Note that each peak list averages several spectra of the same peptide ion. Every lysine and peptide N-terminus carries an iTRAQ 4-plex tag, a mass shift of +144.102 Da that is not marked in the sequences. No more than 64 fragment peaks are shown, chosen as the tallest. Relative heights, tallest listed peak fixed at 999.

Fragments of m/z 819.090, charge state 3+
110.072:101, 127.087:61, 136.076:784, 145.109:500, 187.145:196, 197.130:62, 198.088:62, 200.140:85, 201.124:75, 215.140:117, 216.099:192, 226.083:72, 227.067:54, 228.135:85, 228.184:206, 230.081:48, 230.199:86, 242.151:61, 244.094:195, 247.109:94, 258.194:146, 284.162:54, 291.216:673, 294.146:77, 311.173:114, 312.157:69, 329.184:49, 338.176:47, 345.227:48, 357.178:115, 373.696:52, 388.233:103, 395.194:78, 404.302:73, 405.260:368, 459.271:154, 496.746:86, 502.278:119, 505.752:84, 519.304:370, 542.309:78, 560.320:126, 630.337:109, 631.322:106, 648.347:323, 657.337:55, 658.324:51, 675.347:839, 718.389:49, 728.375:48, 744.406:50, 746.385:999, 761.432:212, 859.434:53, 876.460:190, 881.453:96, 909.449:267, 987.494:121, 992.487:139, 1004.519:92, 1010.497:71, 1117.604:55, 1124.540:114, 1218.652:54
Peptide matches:
1. ISNTDAYTNITLQDIENNK 99%
Modifications: only the fixed ones
Calculated mass: 2454.2482 Da
Bond coverage: 18 of 18
From protein: Reticulocyte-binding protein homolog 2b (RH2b, C0H5F4)
Residues: 2542-2560
Taxon: Plasmodium falciparum
Labelled peaks: 136.076 is immonium Y, 145.109 is cleaved tag, 187.145 is int IT-CO, 197.130 is int IT-H2O, 198.088 is int NT-H2O, 200.140 is int NI-CO, 215.140 is int IT, 216.099 is int NT, 228.135 is int NI, 230.199 is a1, 242.151 is int LQ, 244.094 is int QD, 258.194 is b1, 291.216 is y1, 311.173 is int TNI-H2O, 329.184 is int TNI, 345.227 is b2, 357.178 is int LQD, 388.233 is y2-NH3, 405.260 is y2, 459.271 is b3, 502.278 is y3-NH3, 519.304 is y3, 542.309 is b4-H2O, 560.320 is b4, 630.337 is y4-H2O, 631.322 is y4-NH3, 648.347 is y4, 657.337 is b5-H2O, 658.324 is b5-NH3, 675.347 is b5, 718.389 is a6, 728.375 is b6-H2O, 744.406 is y5-NH3, 746.385 is b6, 761.432 is y5, 859.434 is y6-NH3, 876.460 is y6, 881.453 is a7, 909.449 is b7, 987.494 is y7-NH3, 992.487 is b8-H2O, 1004.519 is y7, 1010.497 is b8, 1117.604 is y8, 1124.540 is b9, 1218.652 is y9

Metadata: Biological source: Plasmodium falciparum. Fragmentation | HCD.